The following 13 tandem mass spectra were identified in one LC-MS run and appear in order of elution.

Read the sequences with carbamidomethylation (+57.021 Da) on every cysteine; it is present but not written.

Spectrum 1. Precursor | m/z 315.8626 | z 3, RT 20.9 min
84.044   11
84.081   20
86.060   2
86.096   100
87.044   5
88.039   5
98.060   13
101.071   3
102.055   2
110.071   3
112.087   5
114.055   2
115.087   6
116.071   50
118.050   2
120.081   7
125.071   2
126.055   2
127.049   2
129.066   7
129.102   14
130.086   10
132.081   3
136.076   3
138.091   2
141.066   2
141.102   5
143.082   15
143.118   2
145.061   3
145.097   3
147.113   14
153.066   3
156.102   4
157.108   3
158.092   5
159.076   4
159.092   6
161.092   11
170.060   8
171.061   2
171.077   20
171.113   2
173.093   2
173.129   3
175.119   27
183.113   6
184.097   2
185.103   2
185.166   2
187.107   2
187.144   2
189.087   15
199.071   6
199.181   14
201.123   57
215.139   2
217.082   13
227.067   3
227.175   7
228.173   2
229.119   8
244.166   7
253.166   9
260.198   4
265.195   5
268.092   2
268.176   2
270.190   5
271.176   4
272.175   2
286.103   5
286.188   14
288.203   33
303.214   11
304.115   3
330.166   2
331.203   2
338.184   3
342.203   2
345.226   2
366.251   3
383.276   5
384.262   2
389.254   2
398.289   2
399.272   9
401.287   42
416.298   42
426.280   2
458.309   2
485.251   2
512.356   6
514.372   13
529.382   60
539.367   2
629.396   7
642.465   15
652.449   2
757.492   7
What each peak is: y1+ +K = 147.113, y2+ +R = 303.214, y3+ +I = 416.298, y4+ +L = 529.382, y4++ = 265.195, y5+ +L = 642.465, y6+ +D = 757.492, b2+ +ST = 189.087, b3+ +D = 304.115, y1-H2O+ = 129.102, y1-NH3+ = 130.086, y2-NH3+ = 286.188, y3-H2O+ = 398.289, y3-NH3+ = 399.272, y4-NH3+ = 512.356, b2-H2O+ = 171.077, b3-H2O+ = 286.103, a2+ = 161.092, internal TDL = 330.166, internal DLL = 342.203, internal LIR = 383.276, imm(K-NH3) = 84.081, imm(L/I) = 86.096, imm(D) = 88.039, imm(R-NH3) = 112.087
Likeliest peptide: STDLLIRK - 0.99
Modified residues: none

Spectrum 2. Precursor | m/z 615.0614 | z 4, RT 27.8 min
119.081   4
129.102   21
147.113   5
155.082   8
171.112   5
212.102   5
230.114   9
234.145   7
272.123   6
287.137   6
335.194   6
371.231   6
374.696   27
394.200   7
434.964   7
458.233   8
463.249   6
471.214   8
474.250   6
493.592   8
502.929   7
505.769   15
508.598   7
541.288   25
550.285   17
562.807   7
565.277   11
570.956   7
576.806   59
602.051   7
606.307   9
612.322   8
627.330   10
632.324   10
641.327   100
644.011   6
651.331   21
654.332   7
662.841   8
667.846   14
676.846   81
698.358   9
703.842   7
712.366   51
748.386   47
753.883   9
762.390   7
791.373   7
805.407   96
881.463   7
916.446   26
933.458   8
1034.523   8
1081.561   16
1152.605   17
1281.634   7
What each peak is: y1+ +K = 147.113, y2+ +S = 234.145, y3+ +T = 335.194, y4+ +Q = 463.249, y5+ +S = 550.285, y6+ +T = 651.331, y7+ +P = 748.386, y7++ = 374.696, y8+ +G = 805.407, y9+ +Q = 933.458, y10+ +T = 1034.523, b3+ +KIE = 371.231, b8++ = 505.769, b9+ +A = 1081.561, b9++ = 541.288, b10+ +A = 1152.605, b10++ = 576.806, b11+ +E = 1281.634, b11++ = 641.327, b12++ +A = 676.846, b13++ +A = 712.366, y1-H2O+ = 129.102, y8-H2O++ = 394.200, y9-NH3+ = 916.446, y9-H2O++ = 458.233, b11-H2O++ = 632.324, b12-H2O++ = 667.846, b13-NH3++ = 703.842, b14-H2O++ = 753.883, internal GP = 155.082, internal TQ-H2O = 212.102, internal TQ = 230.114, internal EAA = 272.123, internal TQG = 287.137
Likeliest peptide: KIERPEQEAAEAATQGPTSQTSK - 0.99
Modified residues: none

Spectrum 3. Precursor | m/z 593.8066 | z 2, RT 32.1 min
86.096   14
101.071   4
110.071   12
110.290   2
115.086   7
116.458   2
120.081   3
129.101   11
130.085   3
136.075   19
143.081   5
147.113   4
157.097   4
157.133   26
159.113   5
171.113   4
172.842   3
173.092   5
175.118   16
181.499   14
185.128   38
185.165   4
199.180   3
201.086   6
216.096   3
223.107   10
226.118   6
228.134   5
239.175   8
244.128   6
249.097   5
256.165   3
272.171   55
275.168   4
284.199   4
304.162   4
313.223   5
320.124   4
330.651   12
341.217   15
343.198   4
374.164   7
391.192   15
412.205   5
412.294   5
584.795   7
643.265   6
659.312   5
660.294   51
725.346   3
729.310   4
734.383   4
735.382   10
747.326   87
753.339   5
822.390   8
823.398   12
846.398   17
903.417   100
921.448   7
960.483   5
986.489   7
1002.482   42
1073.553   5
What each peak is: y1+ +R = 175.118, y2+ +E = 304.162, y3+ +S = 391.192, y6+ +PGD = 660.294, y6++ = 330.651, y7+ +S = 747.326, y7++ = 374.164, y8+ +V = 846.398, y9+ +G = 903.417, y10+ +V = 1002.482, b2+ +AL = 185.128, b3+ +V = 284.199, b4+ +G = 341.217, y6-NH3+ = 643.265, y7-H2O+ = 729.310, a2+ = 157.133, a4+ = 313.223, precursor-H2O++ = 584.795, internal VG-CO = 129.101, internal VG = 157.097, internal GVS-H2O = 226.118, internal GVS = 244.128, internal VGV = 256.165, internal VGVS = 343.198, imm(L/I) = 86.096
Likeliest peptide: ALVGVSPGDSER - 0.99
Modified residues: none

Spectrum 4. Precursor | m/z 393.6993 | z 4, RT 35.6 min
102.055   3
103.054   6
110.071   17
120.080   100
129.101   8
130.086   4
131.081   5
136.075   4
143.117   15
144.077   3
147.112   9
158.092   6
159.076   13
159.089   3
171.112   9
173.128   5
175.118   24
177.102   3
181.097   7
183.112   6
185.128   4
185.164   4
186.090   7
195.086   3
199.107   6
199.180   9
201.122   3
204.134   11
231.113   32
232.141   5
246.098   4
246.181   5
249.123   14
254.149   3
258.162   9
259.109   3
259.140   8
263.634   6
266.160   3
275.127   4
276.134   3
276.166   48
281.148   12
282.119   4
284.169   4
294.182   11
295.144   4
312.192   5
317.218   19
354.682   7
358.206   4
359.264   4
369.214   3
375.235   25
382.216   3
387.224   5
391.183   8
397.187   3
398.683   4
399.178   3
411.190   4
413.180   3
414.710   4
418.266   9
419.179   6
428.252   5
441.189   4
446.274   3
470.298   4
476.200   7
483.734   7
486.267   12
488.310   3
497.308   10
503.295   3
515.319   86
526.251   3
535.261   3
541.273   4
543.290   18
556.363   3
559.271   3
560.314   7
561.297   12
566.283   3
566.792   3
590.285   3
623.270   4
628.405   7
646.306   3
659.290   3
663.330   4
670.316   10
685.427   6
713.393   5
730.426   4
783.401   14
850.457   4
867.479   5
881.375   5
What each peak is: y1+ +R = 175.118, y2+ +T = 276.166, y3+ +V = 375.235, y4+ +Q = 503.295, y5+ +G = 560.314, y7+ +GL = 730.426, y8+ +H = 867.479, y1-NH3+ = 158.092, y2-NH3+ = 259.140, y3-NH3+ = 358.206, y4-NH3+ = 486.267, y5-NH3+ = 543.290, y7-NH3+ = 713.393, y8-NH3+ = 850.457, y11-NH3++ = 566.283, b2-H2O+ = 259.109, b8-H2O+ = 881.375, b8-H2O++ = 441.189, a1+ = 102.055, a2+ = 249.123, internal GSH = 282.119, internal GSHH = 419.179, imm(H) = 110.071, imm(F) = 120.080
Likeliest peptide: EFFGSHHGLGQVTR - 0.99
Modified residues: none

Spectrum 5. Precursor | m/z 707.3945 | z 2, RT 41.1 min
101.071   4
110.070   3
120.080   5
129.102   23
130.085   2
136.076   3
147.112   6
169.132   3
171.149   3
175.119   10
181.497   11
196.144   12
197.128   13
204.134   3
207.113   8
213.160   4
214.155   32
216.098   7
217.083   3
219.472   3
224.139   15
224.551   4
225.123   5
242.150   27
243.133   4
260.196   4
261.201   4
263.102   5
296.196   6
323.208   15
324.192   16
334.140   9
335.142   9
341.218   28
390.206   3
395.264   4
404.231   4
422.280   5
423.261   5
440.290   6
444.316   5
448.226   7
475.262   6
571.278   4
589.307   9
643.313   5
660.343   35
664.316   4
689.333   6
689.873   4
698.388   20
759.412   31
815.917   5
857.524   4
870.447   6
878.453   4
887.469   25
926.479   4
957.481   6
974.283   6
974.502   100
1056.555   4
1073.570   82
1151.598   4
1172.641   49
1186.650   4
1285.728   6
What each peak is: y1+ +R = 175.119, y4+ +AQT = 475.262, y5+ +N = 589.307, y6+ +A = 660.343, y7+ +V = 759.412, y8+ +Q = 887.469, y9+ +S = 974.502, y10+ +V = 1073.570, y11+ +V = 1172.641, y12+ +L = 1285.728, b2+ +QL = 242.150, b3+ +V = 341.218, b4+ +V = 440.290, y6-NH3+ = 643.313, y8-NH3+ = 870.447, y9-NH3+ = 957.481, b2-H2O+ = 224.139, b2-NH3+ = 225.123, b3-H2O+ = 323.208, b3-NH3+ = 324.192, b4-H2O+ = 422.280, b4-NH3+ = 423.261, a1+ = 101.071, a2+ = 214.155, precursor-H2O++ = 698.388, internal LV = 213.160, internal SQ = 216.098
Likeliest peptide: QLVVSQVANAQTR - 0.99
Modified residues: none

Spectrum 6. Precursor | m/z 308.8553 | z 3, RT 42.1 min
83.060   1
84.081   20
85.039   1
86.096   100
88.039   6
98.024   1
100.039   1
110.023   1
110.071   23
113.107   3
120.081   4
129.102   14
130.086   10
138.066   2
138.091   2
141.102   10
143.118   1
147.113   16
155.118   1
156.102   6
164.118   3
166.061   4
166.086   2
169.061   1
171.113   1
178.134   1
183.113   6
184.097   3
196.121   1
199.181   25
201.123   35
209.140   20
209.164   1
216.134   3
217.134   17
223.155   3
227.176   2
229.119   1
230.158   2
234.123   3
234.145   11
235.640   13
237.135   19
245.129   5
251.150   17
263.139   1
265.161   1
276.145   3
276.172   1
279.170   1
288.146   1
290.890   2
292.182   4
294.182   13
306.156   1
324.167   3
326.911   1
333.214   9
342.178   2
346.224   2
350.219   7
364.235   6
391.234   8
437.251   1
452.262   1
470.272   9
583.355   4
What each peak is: y1+ +K = 147.113, y2+ +S = 234.145, y3+ +V = 333.214, y4+ +H = 470.272, y4++ = 235.640, y5+ +L = 583.355, y5++ = 292.182, b2+ +DL = 229.119, y1-H2O+ = 129.102, y1-NH3+ = 130.086, y2-H2O+ = 216.134, y4-H2O+ = 452.262, a1+ = 88.039, a2+ = 201.123, internal LL-CO = 199.181, internal HV-CO = 209.140, internal LH-CO = 223.155, internal LL = 227.176, internal HV = 237.135, internal LH = 251.150, internal HVS-H2O = 306.156, internal HVS = 324.167, internal LHV = 350.219, internal LLH = 364.235, internal LHVS = 437.251, imm(K-NH3) = 84.081, imm(L/I) = 86.096, imm(H) = 110.071
Likeliest peptide: DLLLHVSK - 0.99
Modified residues: none

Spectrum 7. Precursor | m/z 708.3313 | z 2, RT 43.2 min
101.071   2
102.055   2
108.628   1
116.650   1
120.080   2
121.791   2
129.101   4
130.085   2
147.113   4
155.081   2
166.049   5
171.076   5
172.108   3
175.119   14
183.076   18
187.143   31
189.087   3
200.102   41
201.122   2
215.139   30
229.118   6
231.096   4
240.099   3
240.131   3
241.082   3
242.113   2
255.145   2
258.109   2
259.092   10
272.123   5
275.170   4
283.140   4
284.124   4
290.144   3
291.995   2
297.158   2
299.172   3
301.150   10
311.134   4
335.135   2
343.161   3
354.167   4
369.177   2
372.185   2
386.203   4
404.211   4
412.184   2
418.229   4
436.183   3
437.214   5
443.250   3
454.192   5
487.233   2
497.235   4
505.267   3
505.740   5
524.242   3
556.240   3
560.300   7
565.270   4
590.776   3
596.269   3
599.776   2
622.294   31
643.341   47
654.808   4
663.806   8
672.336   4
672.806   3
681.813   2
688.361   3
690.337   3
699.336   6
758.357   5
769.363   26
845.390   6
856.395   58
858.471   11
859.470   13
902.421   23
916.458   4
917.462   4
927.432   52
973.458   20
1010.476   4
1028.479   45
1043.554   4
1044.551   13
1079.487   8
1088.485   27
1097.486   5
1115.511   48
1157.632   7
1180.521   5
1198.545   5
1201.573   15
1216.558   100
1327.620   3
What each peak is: y1+ +R = 175.119, y2+ +D = 290.144, y3+ +F = 437.214, y4+ +Q = 565.270, y5+ +G = 622.294, y6+ +F = 769.363, y7+ +S = 856.395, y8+ +A = 927.432, y9+ +T = 1028.479, y10+ +S = 1115.511, y11+ +T = 1216.558, y12++ +Q = 672.806, b2+ +AQ = 200.102, b3+ +T = 301.150, y9-H2O+ = 1010.476, y9-H2O++ = 505.740, y11-H2O+ = 1198.545, y11-H2O++ = 599.776, y12-H2O++ = 663.806, b2-NH3+ = 183.076, b3-H2O+ = 283.140, b3-NH3+ = 284.124, a2+ = 172.108, internal TS-H2O = 171.076, internal TS = 189.087, imm(Q) = 101.071, imm(F) = 120.080
Likeliest peptide: AQTSTASFGQFDR - 0.99
Modified residues: none

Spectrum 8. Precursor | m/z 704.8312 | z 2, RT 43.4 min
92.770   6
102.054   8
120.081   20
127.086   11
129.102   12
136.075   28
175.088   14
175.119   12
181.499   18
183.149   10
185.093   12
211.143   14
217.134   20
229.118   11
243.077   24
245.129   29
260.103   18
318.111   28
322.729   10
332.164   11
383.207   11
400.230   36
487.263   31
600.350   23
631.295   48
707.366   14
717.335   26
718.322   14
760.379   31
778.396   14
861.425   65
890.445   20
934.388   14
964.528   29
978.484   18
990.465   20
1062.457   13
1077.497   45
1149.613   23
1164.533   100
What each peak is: y1+ +R = 175.119, y4+ +PAG = 400.230, y5+ +S = 487.263, y6+ +L = 600.350, y7+ +C = 760.379, y8+ +T = 861.425, y9+ +E = 990.465, y10+ +S = 1077.497, y11+ +S = 1164.533, y12++ +P = 631.295, b2+ +FP = 245.129, b3+ +S = 332.164, y4-NH3+ = 383.207, a2+ = 217.134, internal PS = 185.093, imm(E) = 102.054, imm(F) = 120.081
Likeliest peptide: FPSSETCLSPAGR - 0.99
Modified residues: only the fixed ones

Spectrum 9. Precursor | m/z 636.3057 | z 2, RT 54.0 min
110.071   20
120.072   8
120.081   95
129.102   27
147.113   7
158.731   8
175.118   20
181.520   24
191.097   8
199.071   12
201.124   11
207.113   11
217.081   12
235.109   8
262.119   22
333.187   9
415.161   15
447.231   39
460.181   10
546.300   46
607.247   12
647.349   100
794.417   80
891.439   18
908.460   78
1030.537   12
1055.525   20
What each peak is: y1+ +R = 175.118, y3+ +SA = 333.187, y4+ +N = 447.231, y5+ +V = 546.300, y6+ +T = 647.349, y7+ +F = 794.417, y8+ +N = 908.460, y9+ +F = 1055.525, b2+ +ES = 217.081, y8-NH3+ = 891.439, b2-H2O+ = 199.071, b4-H2O+ = 460.181, b5-H2O+ = 607.247, internal TV = 201.124, internal SF-CO = 207.113, internal SF = 235.109, internal FN = 262.119, imm(F) = 120.081
Likeliest peptide: ESFNFTVNSAR - 0.99
Modified residues: none

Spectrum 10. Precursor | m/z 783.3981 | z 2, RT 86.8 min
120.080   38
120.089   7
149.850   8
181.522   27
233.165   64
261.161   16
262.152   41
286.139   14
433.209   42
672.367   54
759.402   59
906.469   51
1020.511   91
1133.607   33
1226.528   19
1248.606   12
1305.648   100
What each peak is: y2+ +SR = 262.152, y6+ = 672.367, y7+ +S = 759.402, y8+ +F = 906.469, y9+ +N = 1020.511, y10+ +I = 1133.607, y12+ +GD = 1305.648, b2+ +FI = 261.161, b4+ +GD = 433.209, a2+ = 233.165, internal IGD = 286.139, imm(F) = 120.080
Likeliest peptide: FIGDINFSPVVDSR - 0.90
Modified residues: none

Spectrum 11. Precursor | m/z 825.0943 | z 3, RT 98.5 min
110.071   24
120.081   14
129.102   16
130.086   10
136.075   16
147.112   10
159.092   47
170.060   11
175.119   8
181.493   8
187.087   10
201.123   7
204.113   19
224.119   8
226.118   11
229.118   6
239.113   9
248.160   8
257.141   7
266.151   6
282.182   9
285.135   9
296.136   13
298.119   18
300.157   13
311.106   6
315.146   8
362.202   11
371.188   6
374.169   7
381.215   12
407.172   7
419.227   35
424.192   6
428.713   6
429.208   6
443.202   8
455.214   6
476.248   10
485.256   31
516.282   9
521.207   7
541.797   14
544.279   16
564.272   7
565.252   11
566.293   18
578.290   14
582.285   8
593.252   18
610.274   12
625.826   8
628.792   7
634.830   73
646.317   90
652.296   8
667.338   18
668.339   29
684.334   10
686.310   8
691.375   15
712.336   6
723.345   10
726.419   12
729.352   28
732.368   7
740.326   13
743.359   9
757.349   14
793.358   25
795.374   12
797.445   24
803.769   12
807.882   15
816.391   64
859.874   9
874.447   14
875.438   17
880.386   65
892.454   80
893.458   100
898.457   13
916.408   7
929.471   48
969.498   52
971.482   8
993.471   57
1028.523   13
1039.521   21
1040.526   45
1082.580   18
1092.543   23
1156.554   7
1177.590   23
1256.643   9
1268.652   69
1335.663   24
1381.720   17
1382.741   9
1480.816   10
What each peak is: y1+ +R = 175.119, y6+ = 646.317, y7+ +M(ox) = 793.358, y8+ +S = 880.386, y9+ +L = 993.471, y10+ +V = 1092.543, b8+ = 898.457, b9+ +A = 969.498, b9++ = 485.256, b10+ +I = 1082.580, b10++ = 541.797, b12+ +AD = 1268.652, b12++ = 634.830, b13+ +L = 1381.720, b13++ = 691.375, b14+ +V = 1480.816, b15++ +L = 797.445, y6-NH3++ = 315.146, y7-CH4SO+ = 729.352, y8-CH4SO+ = 816.391, y9-CH4SO+ = 929.471, y12-CH4SO+ = 1256.643, b9-H2O++ = 476.248, b12-H2O++ = 625.826, internal IAD = 300.157, internal PSRDEV = 684.334
Likeliest peptide: LPSRDEVTAIADLVLSM(ox)PTSGER - 0.90
Modified residues: oxidation on M17

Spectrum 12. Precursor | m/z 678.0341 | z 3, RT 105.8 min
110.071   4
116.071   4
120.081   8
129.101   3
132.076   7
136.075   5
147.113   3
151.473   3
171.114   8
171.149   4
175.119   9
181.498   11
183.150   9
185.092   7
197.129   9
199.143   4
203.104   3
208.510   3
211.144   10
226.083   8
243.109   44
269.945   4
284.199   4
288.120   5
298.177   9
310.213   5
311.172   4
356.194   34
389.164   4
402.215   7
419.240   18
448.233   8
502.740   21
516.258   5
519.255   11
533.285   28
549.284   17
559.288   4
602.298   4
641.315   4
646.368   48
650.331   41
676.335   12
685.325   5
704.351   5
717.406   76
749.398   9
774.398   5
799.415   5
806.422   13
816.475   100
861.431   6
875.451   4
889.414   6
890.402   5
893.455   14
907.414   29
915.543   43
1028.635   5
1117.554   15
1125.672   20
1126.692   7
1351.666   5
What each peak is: y1+ +R = 175.119, y3+ +PF = 419.240, y4+ +N = 533.285, y5+ +I = 646.368, y6+ +A = 717.406, y7+ +V = 816.475, y8+ +V = 915.543, y9+ +L = 1028.635, y10+ +P = 1125.672, b2+ +NQ = 243.109, b3+ +I = 356.194, b4+ +Y = 519.255, b8+ = 907.414, b10+ +PL = 1117.554, y3-NH3+ = 402.215, y4-NH3+ = 516.258, b2-NH3+ = 226.083, b5-H2O+ = 602.298, b8-H2O+ = 889.414, internal VA = 171.114, internal VV-CO = 171.149, internal PL-CO = 183.150, internal TT-H2O = 185.092, internal VV = 199.143, internal TT = 203.104, internal PL = 211.144, internal VAI = 284.199, internal TAD = 288.120, internal PLV = 310.213, internal TTAD = 389.164, imm(F) = 120.081, imm(Y) = 136.075
Likeliest peptide: NQIYTTADPLVVAINPFR - 0.99
Modified residues: none

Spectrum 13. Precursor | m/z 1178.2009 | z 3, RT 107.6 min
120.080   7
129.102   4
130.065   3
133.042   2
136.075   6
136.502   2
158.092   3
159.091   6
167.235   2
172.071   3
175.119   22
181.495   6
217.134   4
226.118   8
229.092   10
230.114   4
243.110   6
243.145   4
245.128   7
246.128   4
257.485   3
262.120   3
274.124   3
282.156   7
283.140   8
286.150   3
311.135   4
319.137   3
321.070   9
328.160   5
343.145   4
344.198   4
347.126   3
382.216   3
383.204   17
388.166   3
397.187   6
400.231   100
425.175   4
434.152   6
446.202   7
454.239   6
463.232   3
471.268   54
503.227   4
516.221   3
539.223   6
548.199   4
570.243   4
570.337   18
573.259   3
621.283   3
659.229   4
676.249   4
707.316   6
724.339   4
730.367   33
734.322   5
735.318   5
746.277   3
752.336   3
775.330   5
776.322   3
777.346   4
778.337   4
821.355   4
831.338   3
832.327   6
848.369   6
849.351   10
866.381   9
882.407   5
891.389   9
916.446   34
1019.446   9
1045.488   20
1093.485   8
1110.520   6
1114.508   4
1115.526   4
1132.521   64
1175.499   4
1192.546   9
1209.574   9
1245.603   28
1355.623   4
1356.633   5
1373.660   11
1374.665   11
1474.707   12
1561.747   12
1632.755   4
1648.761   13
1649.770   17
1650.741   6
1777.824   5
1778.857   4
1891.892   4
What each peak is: y1+ +R = 175.119, y3+ +PQ = 400.231, y4+ +A = 471.268, y5+ +V = 570.337, y6+ +C = 730.367, y7+ +W = 916.446, y8+ +E = 1045.488, y9+ +S = 1132.521, y10+ +L = 1245.603, y11+ +Q = 1373.660, y12+ +T = 1474.707, y13+ +S = 1561.747, y14+ +S = 1648.761, b2+ +GN = 172.071, b3+ +G = 229.092, b4+ +V = 328.160, b8+ = 752.336, b9+ +N = 866.381, b12+ +PFV = 1209.574, y1-NH3+ = 158.092, y2-NH3+ = 286.150, y3-H2O+ = 382.216, y3-NH3+ = 383.204, y4-NH3+ = 454.239, y9-H2O+ = 1114.508, y11-NH3+ = 1356.633, b4-NH3+ = 311.135, b8-H2O+ = 734.322, b8-NH3+ = 735.318, b9-H2O+ = 848.369, b9-NH3+ = 849.351, b11-NH3+ = 1093.485, b12-NH3+ = 1192.546, a8+ = 724.339, internal PF-CO = 217.134, internal PQ = 226.118, internal TQ = 230.114, internal NQ = 243.110, internal PF = 245.128, internal CL-CO = 246.128, internal FN = 262.120, internal CL = 274.124, internal GFN = 319.137, internal CC = 321.070, internal PFV = 344.198, internal CLN = 388.166, internal CCL = 434.152, internal CLNQ = 516.221, internal CCLN = 548.199, internal PFVCCL = 777.346, imm(F) = 120.080, imm(C(cam)) = 133.042, imm(Y) = 136.075, imm(W) = 159.091, y11+ isotope = 1374.665, y14+ isotope = 1649.770
Likeliest peptide: GNGVYGGFNPFVCCLNQSSTQLSEWCVAPQR - 0.99
Modified residues: only the fixed ones

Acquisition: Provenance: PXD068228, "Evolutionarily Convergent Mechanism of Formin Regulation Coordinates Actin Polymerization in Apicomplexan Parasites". Derived from Toxoplasma gondii ME49. Experimental condition: strain: ME49; extract: in-gel tryptic digest. Digestion: trypsin. Acquired on Orbitrap Eclipse.